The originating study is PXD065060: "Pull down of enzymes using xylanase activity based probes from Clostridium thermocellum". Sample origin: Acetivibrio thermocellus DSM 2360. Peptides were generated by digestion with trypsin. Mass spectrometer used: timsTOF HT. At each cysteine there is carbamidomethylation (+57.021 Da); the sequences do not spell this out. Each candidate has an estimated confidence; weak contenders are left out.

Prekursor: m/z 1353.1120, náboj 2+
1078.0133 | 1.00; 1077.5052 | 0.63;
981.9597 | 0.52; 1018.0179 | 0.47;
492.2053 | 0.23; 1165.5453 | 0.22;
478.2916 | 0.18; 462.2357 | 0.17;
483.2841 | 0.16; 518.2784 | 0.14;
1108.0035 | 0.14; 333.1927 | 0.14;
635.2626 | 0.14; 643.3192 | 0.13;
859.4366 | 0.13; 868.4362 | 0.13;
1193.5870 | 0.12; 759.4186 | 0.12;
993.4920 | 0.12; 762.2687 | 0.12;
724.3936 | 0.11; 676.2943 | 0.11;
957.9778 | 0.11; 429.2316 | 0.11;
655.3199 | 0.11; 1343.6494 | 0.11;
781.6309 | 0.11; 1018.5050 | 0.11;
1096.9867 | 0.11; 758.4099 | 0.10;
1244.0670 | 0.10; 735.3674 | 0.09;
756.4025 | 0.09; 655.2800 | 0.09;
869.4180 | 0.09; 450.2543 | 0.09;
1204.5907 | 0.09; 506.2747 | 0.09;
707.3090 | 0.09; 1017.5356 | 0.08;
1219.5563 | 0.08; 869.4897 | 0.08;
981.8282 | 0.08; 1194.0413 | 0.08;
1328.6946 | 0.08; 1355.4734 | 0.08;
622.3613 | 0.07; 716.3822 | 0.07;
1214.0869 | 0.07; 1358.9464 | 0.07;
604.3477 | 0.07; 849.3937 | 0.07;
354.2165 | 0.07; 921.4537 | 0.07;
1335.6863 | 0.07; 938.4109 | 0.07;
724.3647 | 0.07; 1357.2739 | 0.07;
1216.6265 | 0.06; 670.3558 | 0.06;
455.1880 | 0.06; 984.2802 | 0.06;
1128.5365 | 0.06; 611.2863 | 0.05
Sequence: GYVGDPSDEYYMVTFLSGIDYWK
How sure: very likely
Modifications: none
Chemical formula: C127H173N25O39S
Theoretical neutral mass: 2704.2043 Da
Bonds covered: 7 of 22
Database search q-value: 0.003
Protein: Periplasmic binding protein/LacI transcriptional regulator (Cthe_0393, A3DCF2)
Protein positions: 33-55
Precursor neutral mass: 2704.209 Da
Residues the ladder does not order: G1-D5, P6-S7, D8-M12, V13-L16, S17-G18, D20-Y21, W22-K23
Ions assigned:
ion	m/z
y2	333.1927
b5	492.2053
y4	611.2863
b7	676.2943
y5	724.3647
y7	868.4362
y11	1328.6946